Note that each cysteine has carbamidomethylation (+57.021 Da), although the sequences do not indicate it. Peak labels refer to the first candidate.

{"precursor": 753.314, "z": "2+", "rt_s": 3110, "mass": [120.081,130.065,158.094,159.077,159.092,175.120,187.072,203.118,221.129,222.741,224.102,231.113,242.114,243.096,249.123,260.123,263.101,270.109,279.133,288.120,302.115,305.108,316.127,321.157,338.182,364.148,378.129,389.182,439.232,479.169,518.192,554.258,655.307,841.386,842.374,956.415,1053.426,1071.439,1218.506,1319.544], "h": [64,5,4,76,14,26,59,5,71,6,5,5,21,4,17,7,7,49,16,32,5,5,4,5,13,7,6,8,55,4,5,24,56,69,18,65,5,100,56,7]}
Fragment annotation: 175.120 is y1 +R, 338.182 is y2 +Y, 439.232 is y3 +T, 554.258 is y4 +D, 655.307 is y5 +T, 841.386 is y6 +W, 956.415 is y7 +D, 1071.439 is y8 +D, 1218.506 is y9 +F, 1319.544 is y10 +T, 187.072 is b2 +DA, 288.120 is b3 +T, 158.094 is y1-NH3, 321.157 is y2-NH3, 1053.426 is y8-H2O, 270.109 is b3-H2O, 159.077 is a2, 260.123 is a3, 221.129 is internal-TF-CO, 231.113 is internal-TF-H2O, 249.123 is internal-TF, 263.101 is internal-FD, 302.115 is internal-DW, 378.129 is internal-FDD, 518.192 is internal-DDWT, 120.081 is Imm-F, 159.092 is Imm-W
Leading candidate: DATFDDWTDTYR 99%
Modifications: none | Calculated mass: 1504.6107 Da | Backbone bonds with an ion: 10 of 11 | Measured neutral mass: 1504.613 Da | Stretches of unproven order: D1-A2

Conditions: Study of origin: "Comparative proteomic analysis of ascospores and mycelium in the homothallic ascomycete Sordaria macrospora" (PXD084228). Derived from Sordaria macrospora. The sample: genotype: wild type; medium: SWG medium. The enzyme used for digestion was trypsin. Instrument: Q Exactive HF (fragmentation by HCD).